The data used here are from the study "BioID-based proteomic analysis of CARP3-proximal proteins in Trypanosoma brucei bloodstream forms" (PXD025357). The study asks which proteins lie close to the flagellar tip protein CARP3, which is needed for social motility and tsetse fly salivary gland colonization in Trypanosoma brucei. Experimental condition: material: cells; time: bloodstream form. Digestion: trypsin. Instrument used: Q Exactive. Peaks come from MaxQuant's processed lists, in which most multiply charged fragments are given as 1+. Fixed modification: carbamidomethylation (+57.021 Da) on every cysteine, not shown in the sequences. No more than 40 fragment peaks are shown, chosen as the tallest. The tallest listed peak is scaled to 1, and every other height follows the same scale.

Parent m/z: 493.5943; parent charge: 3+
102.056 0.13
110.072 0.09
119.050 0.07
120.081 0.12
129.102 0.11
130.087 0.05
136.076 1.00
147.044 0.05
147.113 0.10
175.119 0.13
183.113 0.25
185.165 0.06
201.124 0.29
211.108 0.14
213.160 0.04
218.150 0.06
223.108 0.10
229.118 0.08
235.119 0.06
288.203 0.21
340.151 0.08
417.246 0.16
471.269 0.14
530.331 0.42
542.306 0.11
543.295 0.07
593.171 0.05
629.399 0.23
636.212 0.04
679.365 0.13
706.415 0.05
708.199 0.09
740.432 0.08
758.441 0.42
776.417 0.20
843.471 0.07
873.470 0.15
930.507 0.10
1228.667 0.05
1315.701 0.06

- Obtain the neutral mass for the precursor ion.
  That works out to 1477.761 Da: (m/z − 1.00728) × 3.

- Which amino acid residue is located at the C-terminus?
  K (lysine).

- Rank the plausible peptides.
  YSANLSHFEVLAK
ID confidence: high

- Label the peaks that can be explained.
  immonium E = 102.06; immonium H = 110.07; immonium F = 120.08; y1-H2O = 129.10; y1-NH3 = 130.09; immonium Y = 136.08; y1 = 147.11; y2-NH3 = 201.12; y2 = 218.15; a2 = 223.11; y6 = 706.42; y7 = 843.47; y8 = 930.51; y11 = 1228.67; y12 = 1315.70

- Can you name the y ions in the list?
  y1, y2, y6, y7, y8, y11 and y12.

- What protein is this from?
  START domain-containing protein (Tb10.70.4930, Q38BX2), residues 128 to 140.

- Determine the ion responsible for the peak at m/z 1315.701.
  m/z 1315.701 is y12: the last 12 residues (SANLSHFEVLAK), charge 1+.

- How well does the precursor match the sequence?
  Theoretical m/z = 493.5928, thus error = +3.1 ppm.